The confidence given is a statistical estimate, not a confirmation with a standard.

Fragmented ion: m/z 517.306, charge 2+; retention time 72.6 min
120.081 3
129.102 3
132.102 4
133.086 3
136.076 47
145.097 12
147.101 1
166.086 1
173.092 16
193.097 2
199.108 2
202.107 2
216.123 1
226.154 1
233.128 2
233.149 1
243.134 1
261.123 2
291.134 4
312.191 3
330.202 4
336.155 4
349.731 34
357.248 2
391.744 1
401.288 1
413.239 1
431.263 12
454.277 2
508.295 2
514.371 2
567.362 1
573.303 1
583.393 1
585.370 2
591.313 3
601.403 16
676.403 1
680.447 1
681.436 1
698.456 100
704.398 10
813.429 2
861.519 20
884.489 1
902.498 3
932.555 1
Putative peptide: TAYPSLRLL, uncertain, 50%; TAYPSLRLI, uncertain, 50%
The sequence fits with Ile and with Leu.
Assignments, assuming the first:
132.102  y1 +L
401.288  y3 +RL
514.371  y4 +L
601.403  y5 +S
698.456  y6 +P
349.731  y6²⁺
861.519  y7 +Y
431.263  y7²⁺
932.555  y8 +A
173.092  b2 +TA
336.155  b3 +Y
583.393  y5-H2O
680.447  y6-H2O
145.097  a2
508.295  prec-H2O²⁺
233.128  int YP-CO
261.123  int YP
454.277  int PSLR
567.362  int PSLRL
136.076  imm. Y

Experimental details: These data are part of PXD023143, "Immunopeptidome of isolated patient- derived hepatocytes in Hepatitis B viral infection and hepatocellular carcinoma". Species: Homo sapiens. These are peptides measured without any protease digest. Run on Orbitrap Fusion Lumos, fragmented with HCD.